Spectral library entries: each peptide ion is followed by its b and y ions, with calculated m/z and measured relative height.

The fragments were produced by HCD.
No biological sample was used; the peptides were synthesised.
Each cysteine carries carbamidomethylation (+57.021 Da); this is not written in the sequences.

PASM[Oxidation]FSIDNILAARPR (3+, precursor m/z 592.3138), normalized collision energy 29
169.097 : 410 b2, 175.119 : 40 y1, 256.129 : 140 b3, 272.172 : 40 y2, 285.677 : 10 y5++, 342.219 : 40 y6++, 398.761 : 20 y7++, 403.165 : 80 b4, 428.273 : 10 y3, 455.783 : 300 y8++,
499.310 : 40 y4, 513.296 : 100 y9++, 550.233 : 40 b5, 569.838 : 130 y10++, 570.347 : 200 y5, 613.354 : 540 y11++, 637.265 : 20 b6, 683.431 : 80 y6, 686.888 : 660 y12++, 752.385 : 20 b14++,
760.406 : 190 y13++, 800.911 : 10 b15++, 803.922 : 1000 y14++, 839.441 : 530 y15++, 865.376 : 40 b8, 910.558 : 20 y8, 979.419 : 40 b9

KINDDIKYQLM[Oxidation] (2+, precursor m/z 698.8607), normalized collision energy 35
166.053 : 1000 y1, 242.186 : 184 b2, 279.137 : 469 y2, 356.229 : 61 b3, 407.196 : 41 y3, 471.256 : 102 b4, 495.766 : 41 b8++, 559.796 : 41 b9++, 570.259 : 61 y4, 586.283 : 184 b5,
616.338 : 41 b10++, 698.354 : 184 y5, 699.367 : 429 b6, 811.438 : 61 y6, 827.462 : 82 b7, 926.465 : 20 y7, 990.525 : 102 b8, 1041.492 : 20 y8, 1118.584 : 61 b9, 1155.535 : 102 y9,
1268.619 : 41 y10

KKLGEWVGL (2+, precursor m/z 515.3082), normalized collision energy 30
132.102 : 470 y1, 189.123 : 1000 y2, 257.197 : 130 b2, 288.192 : 130 y3, 370.281 : 90 b3, 371.716 : 90 b6++, 421.250 : 280 b7++, 427.303 : 30 b4, 449.761 : 90 b8++, 474.271 : 40 y4,
556.345 : 150 b5, 742.425 : 360 b6, 773.419 : 30 y7, 841.493 : 600 b7, 898.515 : 160 b8, 901.514 : 70 y8

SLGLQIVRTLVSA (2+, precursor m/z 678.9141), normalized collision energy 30
177.087 : 890 y2, 201.123 : 540 b2, 258.145 : 1000 b3, 276.155 : 190 y3, 371.229 : 290 b4, 434.274 : 200 b8++, 484.798 : 560 b9++, 499.287 : 170 b5, 541.340 : 90 b10++, 590.874 : 50 b11++,
612.372 : 100 b6, 646.388 : 360 y6, 711.440 : 70 b7, 745.457 : 680 y7, 858.541 : 810 y8, 867.541 : 130 b8, 968.589 : 370 b9, 986.599 : 910 y9, 1081.673 : 630 b10, 1099.683 : 80 y10,
1156.705 : 510 y11, 1180.741 : 460 b11

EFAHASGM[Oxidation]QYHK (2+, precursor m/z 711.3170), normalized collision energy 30
147.113 : 160 y1, 277.118 : 190 b2, 284.172 : 460 y2, 447.235 : 70 y3, 485.214 : 540 b4, 537.743 : 1000 y9++, 556.251 : 450 b5, 573.261 : 590 y10++, 638.264 : 340 b11++, 643.283 : 80 b6,
646.796 : 180 y11++, 779.350 : 220 y6, 847.340 : 60 b8, 866.383 : 700 y7, 937.420 : 910 y8, 975.399 : 80 b9, 1074.479 : 310 y9, 1138.462 : 220 b10, 1145.516 : 80 y10

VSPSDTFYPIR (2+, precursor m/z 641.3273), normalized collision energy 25
187.108 : 40 b2, 385.256 : 50 y3, 548.277 : 1000 y9++, 591.793 : 110 y10++, 695.388 : 40 y5, 796.435 : 40 y6, 911.462 : 50 y7, 998.494 : 60 y8, 1095.547 : 120 y9, 1182.579 : 10 y10

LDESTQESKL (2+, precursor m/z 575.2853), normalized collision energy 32
132.102 : 70 y1, 229.118 : 1000 b2, 260.197 : 210 y2, 347.229 : 320 y3, 358.161 : 170 b3, 445.193 : 50 b4, 476.271 : 240 y4, 509.738 : 10 b9++, 546.241 : 10 b5, 604.330 : 170 y5,
674.299 : 20 b6, 705.378 : 330 y6, 792.410 : 610 y7, 803.342 : 30 b7, 890.374 : 20 b8, 921.452 : 760 y8, 1018.469 : 120 b9, 1036.479 : 890 y9